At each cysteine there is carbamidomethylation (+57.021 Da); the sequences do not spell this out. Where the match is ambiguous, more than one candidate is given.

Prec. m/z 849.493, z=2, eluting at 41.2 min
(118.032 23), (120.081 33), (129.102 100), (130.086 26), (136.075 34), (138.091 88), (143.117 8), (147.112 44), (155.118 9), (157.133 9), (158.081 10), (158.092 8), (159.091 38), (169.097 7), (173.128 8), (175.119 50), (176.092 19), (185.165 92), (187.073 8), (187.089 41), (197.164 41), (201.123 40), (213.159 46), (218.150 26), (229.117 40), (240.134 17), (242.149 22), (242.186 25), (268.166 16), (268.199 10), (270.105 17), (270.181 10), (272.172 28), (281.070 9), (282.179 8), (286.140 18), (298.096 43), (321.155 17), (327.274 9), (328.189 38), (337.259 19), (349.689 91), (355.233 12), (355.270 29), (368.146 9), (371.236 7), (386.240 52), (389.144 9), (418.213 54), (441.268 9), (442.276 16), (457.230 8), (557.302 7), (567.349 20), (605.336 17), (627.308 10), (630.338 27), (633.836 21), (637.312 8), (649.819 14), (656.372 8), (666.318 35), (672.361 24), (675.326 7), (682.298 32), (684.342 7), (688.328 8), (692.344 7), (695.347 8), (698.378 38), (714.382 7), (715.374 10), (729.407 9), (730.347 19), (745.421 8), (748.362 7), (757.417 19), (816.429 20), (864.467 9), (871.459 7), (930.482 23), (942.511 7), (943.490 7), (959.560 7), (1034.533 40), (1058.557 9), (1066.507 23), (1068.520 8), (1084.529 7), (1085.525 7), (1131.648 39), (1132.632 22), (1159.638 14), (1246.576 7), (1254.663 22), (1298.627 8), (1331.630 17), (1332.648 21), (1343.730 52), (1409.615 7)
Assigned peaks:
ion	m/z
immonium F	120.081
y1-H2O	129.102
y1-NH3	130.086
immonium K(ac)	143.117
y1	147.112
y2-NH3	201.123
y2	218.150
b2	242.186
a3	327.274
b3-H2O	337.259
b3	355.270
b5	567.349
y12 2+	672.361
y10	1131.648
b11	1254.663
y12	1343.730
Proposed peptides:
#1 KILPDPK(+42.01)FGSELLAK | probable, 90%
Mods: acetylation on K7 | Chemical formula: C80H132N18O22 | Bonds covered: 6 of 14 | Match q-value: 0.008 | Order not shown by the fragments: K1-I2, P4-D5, P6-E11

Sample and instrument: Sample details: method: data-dependent acquisition. Proteins were cut into peptides with trypsin. The method of fragmentation was HCD.